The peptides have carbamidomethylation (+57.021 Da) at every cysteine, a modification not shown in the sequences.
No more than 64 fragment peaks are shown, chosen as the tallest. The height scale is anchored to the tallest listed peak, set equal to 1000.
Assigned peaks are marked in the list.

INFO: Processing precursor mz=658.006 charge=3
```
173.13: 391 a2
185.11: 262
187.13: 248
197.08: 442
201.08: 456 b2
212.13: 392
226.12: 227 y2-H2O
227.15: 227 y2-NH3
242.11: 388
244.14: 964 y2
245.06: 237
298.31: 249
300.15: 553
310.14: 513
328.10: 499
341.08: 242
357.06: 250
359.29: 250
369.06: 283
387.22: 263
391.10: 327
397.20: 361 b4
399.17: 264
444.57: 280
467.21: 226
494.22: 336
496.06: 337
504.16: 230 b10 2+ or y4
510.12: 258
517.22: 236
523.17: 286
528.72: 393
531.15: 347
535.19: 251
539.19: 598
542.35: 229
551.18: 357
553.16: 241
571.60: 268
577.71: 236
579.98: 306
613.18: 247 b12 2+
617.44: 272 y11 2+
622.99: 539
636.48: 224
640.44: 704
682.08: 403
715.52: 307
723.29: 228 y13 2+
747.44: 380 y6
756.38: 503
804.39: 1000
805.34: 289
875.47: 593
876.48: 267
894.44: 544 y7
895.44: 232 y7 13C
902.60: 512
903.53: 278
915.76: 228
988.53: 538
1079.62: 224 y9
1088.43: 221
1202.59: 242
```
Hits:
#1 LSPVMPNPGNAFDQFLPK	confident
Molecular formula: C91H138N22O25S | Intensity explained: 22% | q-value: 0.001 | Measured neutral mass: 1970.996 Da

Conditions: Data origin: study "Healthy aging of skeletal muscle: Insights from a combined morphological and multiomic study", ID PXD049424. The sample material stems from Homo sapiens. The sample: material: skeletal muscle biopsy; clinical group: healthy (no neuromuscular disorder); extract: whole tissue protein lysate, tryptic digest. Cleaved with trypsin. Mass spectrometer: Orbitrap Fusion Lumos. Fragmentation method: HCD. Fragment masses are of low resolution, good to about 0.5 m/z.